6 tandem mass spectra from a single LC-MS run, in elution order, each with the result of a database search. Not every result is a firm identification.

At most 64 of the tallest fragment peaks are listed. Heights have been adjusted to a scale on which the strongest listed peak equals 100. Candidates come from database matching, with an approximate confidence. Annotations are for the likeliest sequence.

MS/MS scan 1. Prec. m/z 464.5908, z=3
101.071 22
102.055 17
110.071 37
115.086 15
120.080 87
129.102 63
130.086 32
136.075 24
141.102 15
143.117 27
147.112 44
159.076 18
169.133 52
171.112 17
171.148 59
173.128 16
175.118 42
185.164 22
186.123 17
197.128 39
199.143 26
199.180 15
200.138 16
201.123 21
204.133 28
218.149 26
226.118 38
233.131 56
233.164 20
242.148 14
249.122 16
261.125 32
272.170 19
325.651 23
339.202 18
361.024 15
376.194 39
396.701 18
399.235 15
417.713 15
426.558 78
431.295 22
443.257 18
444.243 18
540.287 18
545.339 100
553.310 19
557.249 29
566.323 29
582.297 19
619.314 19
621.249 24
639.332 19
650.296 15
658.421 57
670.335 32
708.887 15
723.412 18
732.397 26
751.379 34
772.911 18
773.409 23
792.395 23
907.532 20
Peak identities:
147.11,y1 +K
431.30,y3 +K[+57.0215]V
545.34,y4 +N
658.42,y5 +L
566.32,y10++
261.13,b2 +M[+15.9949]L
621.25,b6
129.10,y1-H2O
130.09,y1-NH3
197.13,b2-CH4SO
670.34,b7-CH4SO
233.13,a2
443.26,precursor-CH4SO+++
399.24,internal NK[+57.0215]V
Ranked matches:
1) M[+15.9949]LTGSDLLNK[+57.0215]VK | 75%

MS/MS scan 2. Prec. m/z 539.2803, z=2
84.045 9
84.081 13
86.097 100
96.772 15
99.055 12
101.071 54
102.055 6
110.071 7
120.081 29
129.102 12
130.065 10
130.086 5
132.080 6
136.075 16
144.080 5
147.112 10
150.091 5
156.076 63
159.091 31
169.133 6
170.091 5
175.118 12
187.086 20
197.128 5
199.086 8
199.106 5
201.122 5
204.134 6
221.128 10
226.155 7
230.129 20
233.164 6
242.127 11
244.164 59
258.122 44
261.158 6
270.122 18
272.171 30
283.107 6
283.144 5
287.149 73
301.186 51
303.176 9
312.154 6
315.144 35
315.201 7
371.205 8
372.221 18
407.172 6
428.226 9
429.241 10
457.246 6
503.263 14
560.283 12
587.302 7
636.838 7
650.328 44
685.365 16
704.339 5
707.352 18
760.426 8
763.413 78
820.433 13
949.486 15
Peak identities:
147.11,y1 +K
244.16,y2 +P
315.20,y3 +A
372.22,y4 +G
503.26,y5 +M
650.33,y6 +F
763.41,y7 +L
949.49,y8 +W
315.14,b2 +[+57.0215]-AW
428.23,b3 +L
129.10,y1-H2O
130.09,y1-NH3
226.16,y2-H2O
101.07,a1
287.15,a2
233.16,internal LF-CO
261.16,internal LF
407.17,internal FMGA
84.08,imm K-NH3
86.10,imm L/I
120.08,imm F
159.09,imm W
Ranked matches:
1) [+57.0215]-AWLFMGAPK | 75%

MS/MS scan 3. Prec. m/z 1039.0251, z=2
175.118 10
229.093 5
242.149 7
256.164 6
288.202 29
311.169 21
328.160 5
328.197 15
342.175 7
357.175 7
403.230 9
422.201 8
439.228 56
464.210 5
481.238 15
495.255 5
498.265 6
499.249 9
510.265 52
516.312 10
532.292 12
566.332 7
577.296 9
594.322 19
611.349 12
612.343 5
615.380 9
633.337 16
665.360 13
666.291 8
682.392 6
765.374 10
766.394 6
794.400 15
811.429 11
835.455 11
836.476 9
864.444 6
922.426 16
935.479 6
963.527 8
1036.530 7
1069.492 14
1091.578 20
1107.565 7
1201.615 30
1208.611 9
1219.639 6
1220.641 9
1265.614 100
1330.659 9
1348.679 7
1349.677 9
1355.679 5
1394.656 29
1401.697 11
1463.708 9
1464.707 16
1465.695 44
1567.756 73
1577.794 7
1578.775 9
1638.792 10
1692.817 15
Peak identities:
175.12,y1 +R
288.20,y2 +L
403.23,y3 +D
516.31,y4 +L
615.38,y5 +V
963.53,y8 +QGY
1091.58,y10 +GA
1219.64,y11 +Q
1348.68,y12 +E
1463.71,y13 +D
256.16,b3 +AAI
499.25,b5 +QD
1330.66,y12-H2O
481.24,b5-H2O
594.32,b6-H2O
357.18,internal IQD
1220.64,y11 isotope
1349.68,y12 isotope
1464.71,y13 isotope
Ranked matches:
1) AAIQDLDEQGAQGYVLDLR selected as M+2 | 99%
Backbone bonds with an ion: 12 of 18
Likely interfering peptide: GIVNNLAEPVFSSDTPM[+15.9949]IR/2 at m/z 1038.53, with b5 498.27, y4 532.29, b6 611.35, y5 633.34, b8 811.43, y8 922.43, y9 1069.49, y11 1265.61, y12 1394.66, y13 1465.70, y14 1578.78, y15 1692.82

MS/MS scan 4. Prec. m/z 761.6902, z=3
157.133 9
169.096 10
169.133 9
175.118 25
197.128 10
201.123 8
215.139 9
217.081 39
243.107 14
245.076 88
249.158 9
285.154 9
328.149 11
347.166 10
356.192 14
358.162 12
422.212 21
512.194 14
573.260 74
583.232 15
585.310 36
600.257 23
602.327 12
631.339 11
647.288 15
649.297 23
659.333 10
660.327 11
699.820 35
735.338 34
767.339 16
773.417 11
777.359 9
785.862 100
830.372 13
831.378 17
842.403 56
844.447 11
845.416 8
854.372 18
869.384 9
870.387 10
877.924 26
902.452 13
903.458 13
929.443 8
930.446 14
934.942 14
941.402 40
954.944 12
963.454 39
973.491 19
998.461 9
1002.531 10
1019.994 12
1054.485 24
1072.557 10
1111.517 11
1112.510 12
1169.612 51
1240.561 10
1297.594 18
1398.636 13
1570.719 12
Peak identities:
175.12,y1 +R
347.17,y3 +GD
573.26,y5 +PE
767.34,y6 +H[+57.0215]
854.37,y7 +S
941.40,y8 +S
1054.49,y9 +L
1240.56,y10 +W
1297.59,y11 +G
649.30,y11++
1398.64,y12 +T
699.82,y12++
735.34,y13++ +A
1570.72,y14 +T
785.86,y14++
842.40,y15++ +I
877.92,y16++ +A
934.94,y17++ +N
963.45,y18++ +G
1019.99,y19++ +L
245.08,b2 +DE
358.16,b3 +L
600.26,b6 +GNA
954.94,y18-NH3++
512.19,b5-NH3
583.23,b6-NH3
217.08,a2
197.13,internal IT-H2O
201.12,internal LS
215.14,internal IT
243.11,internal GNA
285.15,internal LGN
356.19,internal LGNA
Ranked matches:
1) DELGNAITATGWLSSH[+57.0215]PEGDR | 75%

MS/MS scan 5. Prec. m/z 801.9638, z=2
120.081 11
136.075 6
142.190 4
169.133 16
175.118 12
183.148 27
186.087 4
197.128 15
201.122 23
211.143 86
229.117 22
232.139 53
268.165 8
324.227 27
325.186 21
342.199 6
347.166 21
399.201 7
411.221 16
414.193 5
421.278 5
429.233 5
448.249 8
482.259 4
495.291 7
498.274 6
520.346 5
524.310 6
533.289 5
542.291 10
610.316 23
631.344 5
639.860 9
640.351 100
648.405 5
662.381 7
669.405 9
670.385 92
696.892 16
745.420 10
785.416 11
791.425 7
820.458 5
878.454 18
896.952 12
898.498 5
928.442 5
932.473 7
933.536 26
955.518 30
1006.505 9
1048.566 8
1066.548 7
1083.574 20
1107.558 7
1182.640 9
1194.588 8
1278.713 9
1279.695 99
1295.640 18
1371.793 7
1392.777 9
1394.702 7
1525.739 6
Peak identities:
175.12,y1 +R
232.14,y2 +G
347.17,y3 +N[+0.9840]
670.39,y6 +PLL
785.42,y7 +D
898.50,y8 +L
955.52,y9 +G
1083.57,y10 +Q
542.29,y10++
1182.64,y11 +V
1279.70,y12 +P
640.35,y12++
1392.78,y13 +I
696.89,y13++
745.42,y14++ +P
211.14,b2 +LP
324.23,b3 +I
421.28,b4 +P
520.35,b5 +V
648.41,b6 +Q
933.54,b9 +GLD
1371.79,b13
1066.55,y10-NH3
533.29,y10-H2O++
631.34,y12-H2O++
183.15,a2
169.13,internal PV-CO
186.09,internal QG
197.13,internal PV
201.12,internal LD-CO
229.12,internal LD
325.19,internal PVQ
342.20,internal LLN[+0.9840]
414.19,internal QGLD
495.29,internal PVQGL
610.32,internal PVQGLD
Ranked matches:
1) LPIPVQGLDPLLN[+0.9840]GR | 99%
Backbone bonds with an ion: 12 of 14

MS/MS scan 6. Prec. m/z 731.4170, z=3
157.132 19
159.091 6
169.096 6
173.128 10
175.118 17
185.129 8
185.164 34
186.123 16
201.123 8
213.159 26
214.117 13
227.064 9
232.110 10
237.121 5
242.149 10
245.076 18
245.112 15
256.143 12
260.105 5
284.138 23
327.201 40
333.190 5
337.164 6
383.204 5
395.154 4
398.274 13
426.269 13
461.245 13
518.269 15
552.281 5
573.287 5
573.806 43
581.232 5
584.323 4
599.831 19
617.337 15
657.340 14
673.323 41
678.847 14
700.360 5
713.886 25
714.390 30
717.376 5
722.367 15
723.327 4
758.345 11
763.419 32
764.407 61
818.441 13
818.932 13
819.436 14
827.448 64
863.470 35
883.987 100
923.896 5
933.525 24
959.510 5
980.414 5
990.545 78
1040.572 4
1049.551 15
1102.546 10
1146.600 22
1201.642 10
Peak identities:
700.36,y6
599.83,y10++
657.34,y11++ +D
713.89,y12++ +L
763.42,y13++ +V
827.45,y14++ +Q
883.99,y15++ +L
933.53,y16++ +V
990.55,y17++ +N
213.16,b2 +LV
327.20,b3 +N
426.27,b4 +V
818.44,y14-H2O++
818.93,y14-NH3++
185.16,a2
398.27,a4
169.10,internal PA
186.12,internal VN-CO
214.12,internal VN
242.15,internal LQ
714.39,y12++ isotope
819.44,y14-NH3++ isotope
Ranked matches:
1) LVNVLQVLDLTQRPAVERE | 99%
Backbone bonds with an ion: 9 of 18 | Termini: one end was not made by the enzyme

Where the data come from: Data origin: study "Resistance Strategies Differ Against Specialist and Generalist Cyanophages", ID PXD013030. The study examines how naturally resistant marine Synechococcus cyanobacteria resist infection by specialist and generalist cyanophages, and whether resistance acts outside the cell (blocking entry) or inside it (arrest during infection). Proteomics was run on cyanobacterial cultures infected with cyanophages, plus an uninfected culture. Sample details: organism: Synechococcus; treatment: cyanophage infection. The proteins underwent trypsin digestion. The measurements used Q Exactive as the mass spectrometer and HCD for fragmentation.